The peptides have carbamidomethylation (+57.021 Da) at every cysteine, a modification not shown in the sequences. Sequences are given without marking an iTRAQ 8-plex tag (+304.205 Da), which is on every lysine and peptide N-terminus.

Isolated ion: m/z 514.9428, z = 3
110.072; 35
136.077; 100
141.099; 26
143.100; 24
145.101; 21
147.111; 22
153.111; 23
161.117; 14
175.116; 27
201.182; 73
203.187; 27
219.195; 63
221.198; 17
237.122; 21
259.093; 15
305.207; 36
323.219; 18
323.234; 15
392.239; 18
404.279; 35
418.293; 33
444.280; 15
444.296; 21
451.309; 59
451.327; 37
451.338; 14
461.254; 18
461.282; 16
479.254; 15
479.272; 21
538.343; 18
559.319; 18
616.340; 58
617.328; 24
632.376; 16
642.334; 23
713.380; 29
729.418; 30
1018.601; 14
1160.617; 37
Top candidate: SSYATLGDVGLR (confident)
Mods: only the fixed ones
Formula: C60[13C]7H111N18[15N]O22
Calculated mass: 1541.8356 Da
Intensity explained: 32%
Cleavages seen: 9 of 11
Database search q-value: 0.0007
Measured neutral mass: 1541.807 Da
Stretches of unproven order: V9-L11
Fragment ions: imm Y (136.077) | y6 (616.340) | y7 (729.418) | b4 (713.380) | y1 (175.116) | b3 (642.334) | y4 (444.296) | b2 (479.272) | y5 (559.319) | b1 (392.239) | b2-H2O (461.254)

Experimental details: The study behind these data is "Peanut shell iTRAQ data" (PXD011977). This one is from Arachis hypogaea. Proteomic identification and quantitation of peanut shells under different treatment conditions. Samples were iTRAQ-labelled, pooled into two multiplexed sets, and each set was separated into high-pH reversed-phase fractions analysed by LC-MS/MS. Sample details: run type: fraction series; material: shell; extract: high-pH reversed-phase peptide fraction; itraq channels: mixed treatment conditions. The proteins underwent trypsin digestion. Data were collected on TripleTOF 5600.